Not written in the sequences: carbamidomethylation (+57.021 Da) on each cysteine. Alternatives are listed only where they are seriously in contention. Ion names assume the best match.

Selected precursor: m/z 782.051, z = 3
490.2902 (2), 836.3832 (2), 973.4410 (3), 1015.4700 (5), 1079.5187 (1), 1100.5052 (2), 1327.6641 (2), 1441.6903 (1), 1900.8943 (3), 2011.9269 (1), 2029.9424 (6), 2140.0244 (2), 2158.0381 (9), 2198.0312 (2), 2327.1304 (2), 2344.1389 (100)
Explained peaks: 490.2902 (y4), 836.3832 (y7), 973.4410 (y8), 1327.6641 (y11), 1900.8943 (y16), 2029.9424 (y17), 1015.4700 (y17²⁺), 2158.0381 (y18), 1079.5187 (y18²⁺), 2198.0312 (b19), 2011.9269 (y17-H2O), 2140.0244 (y18-H2O), 2344.1389 (prec)
Plausible peptides:
* SVKESEEIDLIQHACDITEK, probability 90%
Bond coverage: 8 of 19; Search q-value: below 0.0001; Species: Flavobacterium johnsoniae; Measured neutral mass: 2343.131 Da

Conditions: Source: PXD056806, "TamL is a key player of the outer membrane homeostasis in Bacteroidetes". Sample organism: Flavobacterium johnsoniae. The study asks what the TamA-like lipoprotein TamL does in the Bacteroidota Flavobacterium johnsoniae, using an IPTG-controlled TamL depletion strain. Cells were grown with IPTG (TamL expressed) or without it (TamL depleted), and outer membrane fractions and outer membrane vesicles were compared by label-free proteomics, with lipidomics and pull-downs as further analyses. Sample details: medium: CYE medium. The digestion used trypsin. Mass spectrometer: timsTOF Pro.